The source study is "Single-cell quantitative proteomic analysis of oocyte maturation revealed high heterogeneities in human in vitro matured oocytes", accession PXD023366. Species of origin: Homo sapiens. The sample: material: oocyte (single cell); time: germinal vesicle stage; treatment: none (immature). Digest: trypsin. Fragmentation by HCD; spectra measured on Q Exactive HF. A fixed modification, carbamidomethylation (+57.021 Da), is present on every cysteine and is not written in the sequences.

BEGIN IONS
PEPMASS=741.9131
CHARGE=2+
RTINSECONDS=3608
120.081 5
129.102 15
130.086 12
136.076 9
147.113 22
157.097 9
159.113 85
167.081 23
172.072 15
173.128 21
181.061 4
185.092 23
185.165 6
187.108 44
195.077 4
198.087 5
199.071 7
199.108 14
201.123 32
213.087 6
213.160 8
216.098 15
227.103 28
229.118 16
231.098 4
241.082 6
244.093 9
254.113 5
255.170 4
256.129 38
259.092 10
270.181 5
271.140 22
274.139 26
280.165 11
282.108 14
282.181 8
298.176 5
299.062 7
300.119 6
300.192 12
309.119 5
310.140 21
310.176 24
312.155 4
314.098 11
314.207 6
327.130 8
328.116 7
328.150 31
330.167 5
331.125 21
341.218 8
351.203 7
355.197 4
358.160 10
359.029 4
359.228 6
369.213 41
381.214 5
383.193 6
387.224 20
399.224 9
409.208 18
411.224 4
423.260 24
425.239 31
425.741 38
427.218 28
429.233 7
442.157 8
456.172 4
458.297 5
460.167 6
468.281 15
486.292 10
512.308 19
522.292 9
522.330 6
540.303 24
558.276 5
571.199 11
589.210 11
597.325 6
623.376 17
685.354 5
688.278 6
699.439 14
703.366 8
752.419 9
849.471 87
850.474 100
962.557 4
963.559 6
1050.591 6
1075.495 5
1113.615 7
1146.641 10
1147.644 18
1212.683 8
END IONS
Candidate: NGVVDADIPALLGTK (0.90)
Formula: C65H111N17O22; Precursor error: +1.8 ppm; Intensity explained: 9%; Cleavages seen: 5 of 14; Protein's organism: Homo sapiens; Order taken from the database: N1-G2, D5-I8, P9-T14
What each peak is: 129.102 y1-H2O; 130.086 y1-NH3; 147.113 y1; 172.072 b2; 254.113 b3-NH3; 271.140 b3; 341.218 y7-H2O²⁺; 699.439 y7; 1113.615 y11; 1212.683 y12